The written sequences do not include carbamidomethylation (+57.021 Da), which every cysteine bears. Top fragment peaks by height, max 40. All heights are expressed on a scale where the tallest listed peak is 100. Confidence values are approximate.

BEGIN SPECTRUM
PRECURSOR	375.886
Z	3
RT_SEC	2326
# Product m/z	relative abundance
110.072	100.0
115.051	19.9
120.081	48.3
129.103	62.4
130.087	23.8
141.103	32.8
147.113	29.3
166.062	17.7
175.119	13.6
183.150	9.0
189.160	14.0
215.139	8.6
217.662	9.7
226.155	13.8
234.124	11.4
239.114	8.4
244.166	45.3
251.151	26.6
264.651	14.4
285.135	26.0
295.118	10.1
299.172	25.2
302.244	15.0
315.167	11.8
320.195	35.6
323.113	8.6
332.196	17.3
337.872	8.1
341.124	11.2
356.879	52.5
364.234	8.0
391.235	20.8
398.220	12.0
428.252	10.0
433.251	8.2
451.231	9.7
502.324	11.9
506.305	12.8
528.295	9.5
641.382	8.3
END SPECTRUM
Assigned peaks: [(147.113, "y1 +K"), (244.166, "y2 +P"), (391.235, "y3 +F"), (528.295, "y4 +H"), (264.651, "y4^2+"), (641.382, "y5 +L"), (129.103, "y1-H2O"), (130.087, "y1-NH3"), (226.155, "y2-H2O"), (433.251, "y7-H2O^2+"), (364.234, "internal-ILH"), (398.220, "internal-LHF"), (110.072, "immonium H"), (120.081, "immonium F")]
Interpretation: K[+114.0429]EILHFPK, probability 0.99
Modified residues: a diglycine remnant of ubiquitin on K1 | Elemental formula: C53H84N14O13 | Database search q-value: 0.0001 | Species: Homo sapiens | Stretches of unproven order: K1-I3

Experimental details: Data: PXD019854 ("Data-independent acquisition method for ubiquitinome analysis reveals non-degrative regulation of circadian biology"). Organism of origin: Homo sapiens. Digested with trypsin. Instrument used: Q Exactive. Fragmentation used: HCD.